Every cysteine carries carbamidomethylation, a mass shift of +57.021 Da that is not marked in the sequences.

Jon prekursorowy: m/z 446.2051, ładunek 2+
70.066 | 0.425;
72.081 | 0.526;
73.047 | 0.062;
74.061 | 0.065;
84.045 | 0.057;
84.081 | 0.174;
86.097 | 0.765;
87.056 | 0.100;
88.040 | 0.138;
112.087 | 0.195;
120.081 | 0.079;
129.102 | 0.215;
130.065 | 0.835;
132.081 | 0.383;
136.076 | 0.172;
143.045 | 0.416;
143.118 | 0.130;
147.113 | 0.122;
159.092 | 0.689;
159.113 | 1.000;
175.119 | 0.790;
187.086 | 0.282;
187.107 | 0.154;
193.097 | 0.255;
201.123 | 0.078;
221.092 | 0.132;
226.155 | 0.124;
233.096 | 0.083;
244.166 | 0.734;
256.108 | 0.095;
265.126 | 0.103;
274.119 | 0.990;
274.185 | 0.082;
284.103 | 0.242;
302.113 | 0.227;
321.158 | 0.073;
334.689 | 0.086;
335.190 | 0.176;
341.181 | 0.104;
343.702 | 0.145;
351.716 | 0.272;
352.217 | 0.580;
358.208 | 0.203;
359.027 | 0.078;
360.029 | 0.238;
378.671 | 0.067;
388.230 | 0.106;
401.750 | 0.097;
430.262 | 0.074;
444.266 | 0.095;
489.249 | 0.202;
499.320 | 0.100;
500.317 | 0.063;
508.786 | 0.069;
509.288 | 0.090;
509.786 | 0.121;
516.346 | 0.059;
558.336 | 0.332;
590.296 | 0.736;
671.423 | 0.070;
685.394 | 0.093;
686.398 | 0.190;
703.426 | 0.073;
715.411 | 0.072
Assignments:
y1 +K	147.113
y2 +P	244.166
y3 +N	358.208
y4 +M	489.249
y5 +T	590.296
b2 +DW	302.113
y1-H2O	129.102
y2-H2O	226.155
y3-NH3	341.181
b2-H2O	284.103
a1	88.040
a2	274.119
imm. P	70.066
imm. T	74.061
imm. K-NH3	84.081
imm. N	87.056
imm. W	159.092
Candidates, best first: {"DWTMNPK": "98%"}
Modified residues: none
Chemical formula: C39H58N10O12S
Precursor mass error: +0.0 ppm
Matched intensity: 35%
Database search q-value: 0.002
From protein: Non-haem dioxygenase N-terminal domain-containing protein (NEMVEDRAFT_v1g219987, A7SZI3)
Protein's organism: Nematostella vectensis
Neutral mass: 890.396 Da
Order not fixed by the main ion series: D1-W2

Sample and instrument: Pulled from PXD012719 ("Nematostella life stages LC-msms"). The sample was taken from Nematostella vectensis. For digestion, trypsin was used. The peptide ions were fragmented by HCD; the mass spectrometer was Q Exactive.